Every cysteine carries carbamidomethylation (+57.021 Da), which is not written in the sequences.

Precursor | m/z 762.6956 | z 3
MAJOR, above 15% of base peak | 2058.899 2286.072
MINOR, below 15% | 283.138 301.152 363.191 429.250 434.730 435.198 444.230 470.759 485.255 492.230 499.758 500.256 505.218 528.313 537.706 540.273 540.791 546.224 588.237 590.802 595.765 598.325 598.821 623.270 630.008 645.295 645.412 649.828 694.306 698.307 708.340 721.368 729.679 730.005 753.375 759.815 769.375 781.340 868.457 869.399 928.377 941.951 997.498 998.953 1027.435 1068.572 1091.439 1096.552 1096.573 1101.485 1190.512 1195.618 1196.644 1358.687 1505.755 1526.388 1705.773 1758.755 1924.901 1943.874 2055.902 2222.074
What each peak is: 363.191: y3+ +ESK, 492.230: y4+ +E, 623.270: y5+ +M, 694.306: y6+ +A, 781.340: y7+ +S, 928.377: y8+ +M[Oxidation], 1091.439: y9+ +Y, 546.224: y9++, 1190.512: y10+ +V, 595.765: y10++, 645.295: y11++ +V, 1758.755: y15+, 1943.874: y17+ +GK, 2058.899: y18+ +D, 528.313: b5+, 868.457: b8+ +PQD, 434.730: b8++, 997.498: b9+ +E, 1096.573: b10+ +V, 1195.618: b11+ +V, 598.325: b11++, 1358.687: b12+ +Y, 1505.755: b13+ +M[Oxidation], 753.375: b13++, 1027.435: y9-CH4SO+, 537.706: y9-NH3++, 540.273: b10-NH3++, 1068.572: a10+, 2286.072: precursor+, 301.152: internal KDG
Potential peptides:
1. VKDGKPQDEVVYM[Oxidation]SAMEESK [secure]
Formula: C96H156N24O36S2 | Monoisotopic mass: 2285.0555 Da | Backbone bonds with an ion: 13 of 19 | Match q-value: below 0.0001 | From protein: DNA-directed RNA polymerase subunit beta (rpoB, B8GZW7) | Protein positions: 602-621 | Measured neutral mass: 2285.065 Da

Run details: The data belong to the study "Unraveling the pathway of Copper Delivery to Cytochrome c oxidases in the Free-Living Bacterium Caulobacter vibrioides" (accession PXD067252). The sample is from Caulobacter vibrioides NA1000. The sample: strain: NA1000; material: whole cells. Enzyme used for proteolysis: trypsin. Measured on timsTOF Pro.